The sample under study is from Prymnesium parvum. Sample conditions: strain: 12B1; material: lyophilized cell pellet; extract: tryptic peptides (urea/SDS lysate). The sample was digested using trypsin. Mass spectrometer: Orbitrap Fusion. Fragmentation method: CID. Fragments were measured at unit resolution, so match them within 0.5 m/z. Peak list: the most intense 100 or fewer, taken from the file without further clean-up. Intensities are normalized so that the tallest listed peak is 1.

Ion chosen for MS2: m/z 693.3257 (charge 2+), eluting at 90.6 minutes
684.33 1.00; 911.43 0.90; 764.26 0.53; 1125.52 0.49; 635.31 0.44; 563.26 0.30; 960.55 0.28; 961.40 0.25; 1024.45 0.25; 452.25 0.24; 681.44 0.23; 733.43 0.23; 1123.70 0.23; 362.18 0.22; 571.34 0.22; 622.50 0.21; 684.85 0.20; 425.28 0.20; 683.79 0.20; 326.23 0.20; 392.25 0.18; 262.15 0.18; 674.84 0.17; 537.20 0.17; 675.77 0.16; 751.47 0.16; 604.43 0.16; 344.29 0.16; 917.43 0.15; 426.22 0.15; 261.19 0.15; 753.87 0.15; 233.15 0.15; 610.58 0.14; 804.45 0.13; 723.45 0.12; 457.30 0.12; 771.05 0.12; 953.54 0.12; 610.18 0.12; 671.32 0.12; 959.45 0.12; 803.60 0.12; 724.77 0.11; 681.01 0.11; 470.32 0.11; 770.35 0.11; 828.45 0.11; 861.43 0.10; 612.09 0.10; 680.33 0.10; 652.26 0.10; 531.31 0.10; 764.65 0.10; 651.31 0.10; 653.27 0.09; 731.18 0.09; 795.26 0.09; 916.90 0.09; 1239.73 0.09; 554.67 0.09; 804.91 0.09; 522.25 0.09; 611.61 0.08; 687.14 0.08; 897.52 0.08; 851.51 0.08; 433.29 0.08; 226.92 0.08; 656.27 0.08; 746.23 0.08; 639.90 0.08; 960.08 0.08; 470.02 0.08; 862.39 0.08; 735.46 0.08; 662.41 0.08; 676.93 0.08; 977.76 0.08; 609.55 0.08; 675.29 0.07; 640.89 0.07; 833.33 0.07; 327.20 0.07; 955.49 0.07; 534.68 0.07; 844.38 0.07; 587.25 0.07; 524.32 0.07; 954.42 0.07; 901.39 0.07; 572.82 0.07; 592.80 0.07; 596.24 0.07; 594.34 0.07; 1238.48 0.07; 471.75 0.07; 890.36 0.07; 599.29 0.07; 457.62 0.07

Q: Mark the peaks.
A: y3 at 392.25, y5 at 635.31, y6 at 764.26, y7 at 911.43, y8 at 1024.45, y9 at 1125.52, y9 2+ at 563.26, y10 at 1238.48, b2 at 261.19, b3 at 362.18, b5 at 622.50, b6 at 751.47, y6-H2O at 746.23, b3-H2O at 344.29, b4-H2O at 457.30, b5-H2O at 604.43, b6-H2O at 733.43, a2 at 233.15, a5 at 594.34, a6 at 723.45, prec-H2O 2+ at 684.33

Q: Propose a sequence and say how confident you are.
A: FLTLFENEGC[Carbamidomethyl]R
Assignment confidence: 0.99

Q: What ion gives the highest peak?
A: The peak at m/z 684.33 belongs to prec-H2O 2+, i.e. the whole peptide after loss of water.

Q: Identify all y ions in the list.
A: y3, y5, y6, y7, y8, y9 and y10.